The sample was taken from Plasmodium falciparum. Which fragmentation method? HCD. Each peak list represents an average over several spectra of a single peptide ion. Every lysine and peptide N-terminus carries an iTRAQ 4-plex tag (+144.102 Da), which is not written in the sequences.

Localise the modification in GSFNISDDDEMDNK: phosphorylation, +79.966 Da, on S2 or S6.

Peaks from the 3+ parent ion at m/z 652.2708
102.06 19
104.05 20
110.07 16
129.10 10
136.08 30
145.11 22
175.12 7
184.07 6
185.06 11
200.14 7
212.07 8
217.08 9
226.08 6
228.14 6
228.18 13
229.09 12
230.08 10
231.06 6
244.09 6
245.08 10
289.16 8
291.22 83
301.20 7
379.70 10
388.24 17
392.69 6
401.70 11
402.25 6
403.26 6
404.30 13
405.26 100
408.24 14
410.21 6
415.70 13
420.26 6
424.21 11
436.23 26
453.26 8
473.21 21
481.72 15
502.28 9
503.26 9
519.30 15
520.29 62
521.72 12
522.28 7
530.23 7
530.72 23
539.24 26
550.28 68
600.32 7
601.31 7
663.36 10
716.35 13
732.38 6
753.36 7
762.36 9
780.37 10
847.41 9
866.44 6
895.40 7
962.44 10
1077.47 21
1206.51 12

So it is S6: GSFNIS(+79.97)DDDEMDNK. Looking at b3 at 436.23, b4 at 550.28 and b5 at 663.36, the match is with S6, not with S2.

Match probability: 0.99
Fragment assignments: immonium E 102.06 | immonium M 104.05 | cleaved tag 145.11 | int(NI-28) 200.14 | int(DE-28) 217.08 | int(NI) 228.14 | int(DN) 230.08 | int(DD) 231.06 | int(DE) 245.08 | b2 289.16 | y1 291.22 | y2-17 388.24 | y2 405.26 | a3 408.24 | b3 436.23 | y3-18 502.28 | y3-17 503.26 | y3 520.29 | a4 522.28 | b4 550.28 | b5 663.36 | b6-98 732.38 | y5-18 762.36 | y5 780.37 | b7-98 847.41 | y6 895.40 | b8-98 962.44 | b9-98 1077.47 | b10-98 1206.51